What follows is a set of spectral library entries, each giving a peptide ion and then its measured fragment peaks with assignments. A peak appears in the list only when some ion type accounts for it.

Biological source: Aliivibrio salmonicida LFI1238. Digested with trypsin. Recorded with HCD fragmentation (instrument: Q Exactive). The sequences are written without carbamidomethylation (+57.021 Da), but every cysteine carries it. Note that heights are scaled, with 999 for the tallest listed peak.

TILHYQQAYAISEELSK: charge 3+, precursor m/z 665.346
(147.11,170) [y1] (157.13,209) [internal AI-CO] (185.13,162) [internal AI] (187.14,664) [a2] (197.13,251) [b2-H2O]
(201.12,157) [internal IS] (207.11,278) [internal AY-CO] (215.14,289) [b2] (217.08,280) [internal SE] (234.14,409) [y2]
(235.11,218) [internal AY] (251.15,211) [internal LH] (346.12,348) [internal SEE] (347.23,296) [y3] (442.74,200) [b7^2]
(459.21,185) [internal ISEE] (465.28,192) [b4] (476.27,224) [y4] (478.25,173) [b8^2] (605.31,188) [y5]
(628.35,176) [b5] (692.35,999) [y6] (756.40,284) [b6] (805.43,599) [y7] (876.47,627) [y8]
(884.46,326) [b7] (955.50,591) [b8] (1039.53,316) [y9] (1118.56,140) [b9] (1189.60,167) [b10]
Confidence: confident

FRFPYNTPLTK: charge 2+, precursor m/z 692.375
(120.08,373) [immonium F] (129.10,865) [y1-H2O] (130.09,461) [y1-NH3] (136.08,96) [immonium Y] (147.11,674) [y1]
(183.15,222) [internal PL-CO] (211.14,237) [internal PL] (215.14,92) [internal LT] (230.15,342) [y2-H2O] (248.16,999) [y2]
(287.15,431) [b2-NH3] (304.18,272) [b2] (312.19,240) [internal TPL] (451.24,115) [b3] (454.72,170) [b7-H2O^2]
(458.30,445) [y4] (463.73,155) [b7^2] (503.25,114) [b8-H2O^2] (683.37,207) [precursor-H2O^2] (711.36,108) [b5]
(825.40,236) [b6] (898.46,288) [a7] (908.44,173) [b7-H2O] (926.45,476) [b7] (933.50,102) [y8]
(1108.59,265) [a9] (1136.59,241) [b9]
Confidence: confident

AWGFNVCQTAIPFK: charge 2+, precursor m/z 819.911
(120.08,193) [immonium F] (129.10,131) [y1-H2O] (130.09,70) [y1-NH3] (147.11,198) [y1] (159.09,113) [immonium W]
(177.10,60) [internal GF-CO] (205.10,47) [internal GF] (217.13,213) [internal PF-CO] (230.13,233) [a2] (245.13,176) [internal PF]
(258.12,279) [b2] (289.10,67) [internal CQ] (294.18,193) [y2] (315.15,211) [b3] (319.14,69) [internal GFN]
(391.23,999) [y3] (461.18,86) [internal CQTA] (504.32,71) [y4] (559.23,82) [b5-NH3] (676.40,46) [y6]
(964.49,176) [y8] (1063.56,61) [y9] (1177.60,71) [y10] (1381.70,69) [y12]
Confidence: confident

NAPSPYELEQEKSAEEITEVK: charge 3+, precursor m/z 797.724
(167.08,104) [internal PS-H2O] (185.09,470) [internal PS] (186.09,437) [b2] (231.10,107) [internal TE] (233.13,301) [internal PY-CO]
(246.18,354) [y2] (261.12,300) [internal PY] (283.14,201) [b3] (357.21,126) [y3-H2O] (390.17,430) [internal PYE]
(476.27,289) [y4] (503.25,115) [internal PYEL] (589.36,100) [y5] (632.29,119) [internal PYELE] (687.34,123) [y12-NH3^2]
(718.40,124) [y6] (816.92,130) [y14^2] (847.44,139) [y7] (881.44,243) [y15^2] (918.48,100) [y8]
(962.97,220) [y16^2] (1005.51,402) [y9] (1011.50,999) [y17^2] (1055.02,252) [y18^2] (1103.54,505) [y19^2]
(1133.61,197) [y10] (1390.70,102) [y12]
Confidence: confident

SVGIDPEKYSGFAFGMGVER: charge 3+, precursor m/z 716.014
(158.09,315) [y1-NH3] (159.11,999) [a2] (171.11,137) [internal GI] (175.12,264) [y1] (187.11,389) [b2]
(199.11,134) [internal PE-CO] (227.10,177) [internal PE] (244.13,412) [b3] (286.14,132) [internal GID] (342.13,102) [internal DPE]
(355.20,212) [internal PEK] (460.25,340) [y4] (518.26,94) [internal PEKY] (591.29,209) [y5] (648.31,829) [y6]
(795.38,590) [y7] (837.90,188) [y15^2] (838.40,237) [y15^2 13C] (866.42,341) [y8] (980.47,118) [y18^2]
(1070.51,180) [y10] (1157.54,299) [y11] (1320.60,300) [y12]
Confidence: confident